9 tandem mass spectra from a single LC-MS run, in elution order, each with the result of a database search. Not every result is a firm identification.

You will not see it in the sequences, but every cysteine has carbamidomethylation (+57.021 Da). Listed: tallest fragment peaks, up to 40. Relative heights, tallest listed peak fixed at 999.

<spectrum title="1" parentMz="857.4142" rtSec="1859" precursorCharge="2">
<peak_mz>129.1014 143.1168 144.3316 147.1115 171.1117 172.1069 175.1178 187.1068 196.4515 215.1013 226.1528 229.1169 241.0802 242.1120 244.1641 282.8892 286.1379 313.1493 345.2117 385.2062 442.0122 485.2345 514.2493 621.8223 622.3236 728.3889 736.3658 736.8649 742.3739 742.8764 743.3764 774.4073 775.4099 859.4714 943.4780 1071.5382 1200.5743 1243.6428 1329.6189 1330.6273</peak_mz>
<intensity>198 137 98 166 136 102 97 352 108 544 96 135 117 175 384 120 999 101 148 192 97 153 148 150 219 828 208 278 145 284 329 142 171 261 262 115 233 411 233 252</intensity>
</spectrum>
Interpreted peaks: none
Likeliest peptide: no reliable match

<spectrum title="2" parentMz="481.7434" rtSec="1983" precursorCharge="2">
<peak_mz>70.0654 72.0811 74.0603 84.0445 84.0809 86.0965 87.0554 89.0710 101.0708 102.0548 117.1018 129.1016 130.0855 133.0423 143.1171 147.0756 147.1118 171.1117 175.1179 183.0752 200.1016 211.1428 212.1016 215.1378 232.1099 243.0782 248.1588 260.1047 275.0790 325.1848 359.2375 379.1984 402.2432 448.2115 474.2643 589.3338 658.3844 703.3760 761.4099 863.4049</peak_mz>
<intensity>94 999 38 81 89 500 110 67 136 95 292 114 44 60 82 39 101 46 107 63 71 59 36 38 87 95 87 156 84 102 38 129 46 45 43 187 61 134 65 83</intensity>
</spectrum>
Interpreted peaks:
- y1 +K, 147.1118
- y2 +T, 248.1588
- y3 +M, 379.1984
- y5 +PI, 589.3338
- y6 +N, 703.3760
- y7 +C, 863.4049
- b2 +VC, 260.1047
- y1-H2O, 129.1016
- y1-NH3, 130.0855
- a2, 232.1099
- internal PI, 211.1428
- internal NP, 212.1016
- internal CN, 275.0790
- internal NPI, 325.1848
- imm P, 70.0654
- imm V, 72.0811
- imm T, 74.0603
- imm K-NH3, 84.0809
- imm L/I, 86.0965
- imm N, 87.0554
- imm C(cam), 133.0423
Likeliest peptide: VCNPIMTK
How sure: secure
Chemical formula: C40H71N11O12S2
Protein match: Heat shock protein family A (Hsp70) member 8b (HSPA8, A0A671X7J1)

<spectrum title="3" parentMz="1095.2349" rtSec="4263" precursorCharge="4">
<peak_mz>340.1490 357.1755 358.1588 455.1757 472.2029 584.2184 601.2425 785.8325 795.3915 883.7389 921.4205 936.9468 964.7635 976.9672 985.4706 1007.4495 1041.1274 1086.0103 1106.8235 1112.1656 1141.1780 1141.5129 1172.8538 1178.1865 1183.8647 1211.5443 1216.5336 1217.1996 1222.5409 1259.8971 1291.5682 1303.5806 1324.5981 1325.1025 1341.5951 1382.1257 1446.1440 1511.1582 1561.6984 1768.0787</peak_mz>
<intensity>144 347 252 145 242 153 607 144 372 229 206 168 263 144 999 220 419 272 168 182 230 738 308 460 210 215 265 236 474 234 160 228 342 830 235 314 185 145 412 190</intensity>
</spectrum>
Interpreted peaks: none
Likeliest peptide: unknown

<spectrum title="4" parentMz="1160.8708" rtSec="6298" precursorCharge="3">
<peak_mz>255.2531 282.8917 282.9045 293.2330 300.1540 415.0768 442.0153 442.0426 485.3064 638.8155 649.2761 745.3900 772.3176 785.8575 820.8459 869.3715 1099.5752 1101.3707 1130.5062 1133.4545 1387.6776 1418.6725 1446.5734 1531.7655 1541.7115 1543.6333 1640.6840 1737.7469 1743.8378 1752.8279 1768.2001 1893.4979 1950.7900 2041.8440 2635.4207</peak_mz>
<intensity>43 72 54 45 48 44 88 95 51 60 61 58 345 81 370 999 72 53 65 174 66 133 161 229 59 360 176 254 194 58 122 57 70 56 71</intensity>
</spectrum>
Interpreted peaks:
- y5, 649.2761
- y9, 1133.4545
- y12 +PSE, 1446.5734
- y13 +P, 1543.6333
- y13++, 772.3176
- y14 +P, 1640.6840
- y14++, 820.8459
- y15 +P, 1737.7469
- y15++, 869.3715
- b5, 485.3064
- b7 +EM, 745.3900
- b14, 1418.6725
- b15 +L, 1531.7655
- b17 +PD, 1743.8378
- b11-H2O, 1099.5752
- internal IDA, 300.1540
Likeliest peptide: KATALEMGTTIDADLPDPPPPSEPEEESEEER
How sure: probable
Chemical formula: C146H230N36O60S
Protein match: Calpain 9 (CAPN9, A0A671TLG5)

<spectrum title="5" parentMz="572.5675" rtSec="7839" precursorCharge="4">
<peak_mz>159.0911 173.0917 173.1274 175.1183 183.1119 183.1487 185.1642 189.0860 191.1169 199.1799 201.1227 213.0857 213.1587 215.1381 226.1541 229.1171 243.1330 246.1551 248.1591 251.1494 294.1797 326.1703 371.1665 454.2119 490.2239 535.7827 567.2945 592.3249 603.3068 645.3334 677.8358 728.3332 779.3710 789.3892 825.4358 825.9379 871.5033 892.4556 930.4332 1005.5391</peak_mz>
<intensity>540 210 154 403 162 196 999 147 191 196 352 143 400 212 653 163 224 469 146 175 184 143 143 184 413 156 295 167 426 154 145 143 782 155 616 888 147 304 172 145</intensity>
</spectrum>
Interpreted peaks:
- y2 +FK, 294.1797
- y3 +C, 454.2119
- y4 +I, 567.2945
- y6 +PD, 779.3710
- y7 +L, 892.4556
- y8 +L, 1005.5391
- y14++, 825.4358
- b2 +VL, 213.1587
- a2, 185.1642
- internal LPD, 326.1703
- internal PPIEAH, 645.3334
- y14++ 13C, 825.9379
Likeliest peptide: VLEAPKPPIEAHLLPDICFK
How sure: probable
Chemical formula: C107H171N25O28S
Protein match: Protein tyrosine phosphatase non-receptor type 13 (PTPN13, A0A671VDI0)

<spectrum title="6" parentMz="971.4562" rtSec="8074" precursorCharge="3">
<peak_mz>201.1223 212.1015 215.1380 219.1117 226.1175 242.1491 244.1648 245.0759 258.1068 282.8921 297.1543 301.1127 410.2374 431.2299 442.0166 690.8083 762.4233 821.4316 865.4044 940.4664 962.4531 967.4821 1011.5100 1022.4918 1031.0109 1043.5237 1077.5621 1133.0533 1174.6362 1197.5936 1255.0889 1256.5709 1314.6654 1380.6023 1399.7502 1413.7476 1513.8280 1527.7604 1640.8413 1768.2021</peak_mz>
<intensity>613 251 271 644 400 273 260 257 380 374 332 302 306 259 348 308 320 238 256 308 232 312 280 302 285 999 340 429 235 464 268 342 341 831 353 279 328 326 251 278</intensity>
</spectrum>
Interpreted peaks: none
Likeliest peptide: not identified

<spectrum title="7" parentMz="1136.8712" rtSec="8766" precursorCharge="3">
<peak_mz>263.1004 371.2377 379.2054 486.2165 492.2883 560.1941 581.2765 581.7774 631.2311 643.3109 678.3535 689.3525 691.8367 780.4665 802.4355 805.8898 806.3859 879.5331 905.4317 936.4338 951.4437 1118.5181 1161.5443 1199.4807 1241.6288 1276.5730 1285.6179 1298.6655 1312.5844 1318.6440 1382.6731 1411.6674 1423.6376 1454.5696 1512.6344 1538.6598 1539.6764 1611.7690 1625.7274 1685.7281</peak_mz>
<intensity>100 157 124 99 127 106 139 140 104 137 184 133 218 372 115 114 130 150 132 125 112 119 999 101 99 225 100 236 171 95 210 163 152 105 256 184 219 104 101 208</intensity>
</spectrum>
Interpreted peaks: none
Likeliest peptide: unknown

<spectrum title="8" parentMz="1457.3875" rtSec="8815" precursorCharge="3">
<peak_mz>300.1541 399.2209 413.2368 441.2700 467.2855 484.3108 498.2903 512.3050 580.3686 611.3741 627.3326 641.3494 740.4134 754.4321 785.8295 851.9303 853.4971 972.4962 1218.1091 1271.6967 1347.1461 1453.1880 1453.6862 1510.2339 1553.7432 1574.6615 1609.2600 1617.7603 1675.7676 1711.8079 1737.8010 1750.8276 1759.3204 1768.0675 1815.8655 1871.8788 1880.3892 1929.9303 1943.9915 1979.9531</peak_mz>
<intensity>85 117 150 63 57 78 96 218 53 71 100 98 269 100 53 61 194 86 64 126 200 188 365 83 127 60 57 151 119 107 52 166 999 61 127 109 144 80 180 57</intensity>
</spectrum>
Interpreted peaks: none
Likeliest peptide: no confident match

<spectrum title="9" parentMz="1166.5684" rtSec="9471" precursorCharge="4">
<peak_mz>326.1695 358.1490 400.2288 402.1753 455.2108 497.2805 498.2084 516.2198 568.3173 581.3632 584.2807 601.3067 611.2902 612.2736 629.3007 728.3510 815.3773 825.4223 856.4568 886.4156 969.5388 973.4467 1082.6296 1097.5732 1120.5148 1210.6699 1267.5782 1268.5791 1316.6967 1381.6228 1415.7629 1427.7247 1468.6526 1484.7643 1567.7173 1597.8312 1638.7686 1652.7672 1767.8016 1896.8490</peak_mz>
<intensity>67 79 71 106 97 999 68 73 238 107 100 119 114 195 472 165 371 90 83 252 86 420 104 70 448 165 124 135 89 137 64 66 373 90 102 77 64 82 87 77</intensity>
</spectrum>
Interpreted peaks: none
Likeliest peptide: unassigned

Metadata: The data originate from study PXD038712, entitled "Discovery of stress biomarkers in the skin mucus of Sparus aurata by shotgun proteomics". Sample species: Sparus aurata. Sample details: material: skin mucus; treatment: hypoxia. The digest was prepared with trypsin. The mass spectrometer was Q Exactive.